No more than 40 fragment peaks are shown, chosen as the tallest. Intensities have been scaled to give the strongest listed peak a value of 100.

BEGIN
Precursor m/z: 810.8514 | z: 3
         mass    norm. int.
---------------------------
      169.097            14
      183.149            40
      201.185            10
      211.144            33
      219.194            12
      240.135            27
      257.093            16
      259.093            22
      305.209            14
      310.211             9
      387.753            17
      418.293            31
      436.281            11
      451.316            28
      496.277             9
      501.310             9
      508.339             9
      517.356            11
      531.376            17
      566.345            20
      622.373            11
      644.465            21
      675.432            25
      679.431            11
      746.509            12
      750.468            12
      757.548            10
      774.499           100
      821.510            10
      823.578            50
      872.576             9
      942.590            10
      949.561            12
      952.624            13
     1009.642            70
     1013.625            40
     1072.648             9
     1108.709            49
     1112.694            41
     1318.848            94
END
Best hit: (+304.21)-IVTGVPAAVPIVGEPLVLILR (99%)
Mods: an iTRAQ 8-plex tag on the N-terminus
Chemical formula: C108[13C]7H200N27[15N]O28
Cleavages seen: 11 of 20
From protein: Cytochrome b6 (petB, A0T0B8)
Protein's organism: Phaeodactylum tricornutum
Measured neutral mass: 2429.532 Da
Order not shown by the fragments: T3-G4, P6-A7, P10-I11, P15-R21
Annotated peaks: y7 at 823.578, y8 at 952.624, y9 at 1009.642, y10 at 1108.709, y12 at 1318.848, b1 at 418.293, b2 at 517.356, b4 at 675.432, b5 at 774.499, b7 at 942.590, b8 at 1013.625, b9 at 1112.694, a5 at 746.509, internal-PA at 169.097, internal-PI-CO at 183.149, internal-PI at 211.144, internal-PAA at 240.135, internal-VPI at 310.211, internal-PIVGE at 496.277, tag ion at 305.209

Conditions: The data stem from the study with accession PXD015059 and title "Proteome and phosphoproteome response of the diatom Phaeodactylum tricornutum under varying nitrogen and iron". The sample material stems from Phaeodactylum tricornutum. Sample conditions: material: cells. Protease: trypsin. The experiment used LTQ Orbitrap Velos as its mass spectrometer.